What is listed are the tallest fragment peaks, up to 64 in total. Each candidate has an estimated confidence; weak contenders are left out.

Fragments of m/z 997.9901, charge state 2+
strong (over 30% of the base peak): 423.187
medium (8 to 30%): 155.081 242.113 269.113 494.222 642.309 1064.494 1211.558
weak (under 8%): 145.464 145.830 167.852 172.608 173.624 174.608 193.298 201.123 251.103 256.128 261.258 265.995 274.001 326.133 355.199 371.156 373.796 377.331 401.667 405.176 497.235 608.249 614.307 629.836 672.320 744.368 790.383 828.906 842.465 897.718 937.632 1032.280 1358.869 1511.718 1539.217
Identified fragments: 269.113 y2 +SY; 326.133 y3 +G; 423.187 y4 +P; 494.222 y5 +A; 1064.494 y11; 1211.558 y12 +F; 251.103 y2-H2O; 405.176 y4-H2O; 497.235 b5-H2O; 155.081 internal PG; 201.123 internal SL; 242.113 internal PGS; 371.156 internal PGES
Suggested sequence: ASNLEGLVFPGESSLAPGSY
Probability correct: 90%
Mods: none; Elemental formula: C89H135N21O31; Calculated mass: 1993.9633 Da; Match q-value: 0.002; From protein: RING finger protein unkempt homolog (Unk, Q8BL48); Position in protein: 393-412; Taxon: Mus musculus; Peptide ends: one end was not made by the enzyme

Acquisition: The sample analysed here came from Mus musculus. Experimental condition: material: RNA pull-down eluate from differentiated neuronal cell lysate; extract: desthiobiotinylated RNA affinity purification. Protein cleavage by trypsin. Acquisition was done on Q Exactive HF. Fragment peaks have been charge-reduced to 1+ wherever their charge could be determined.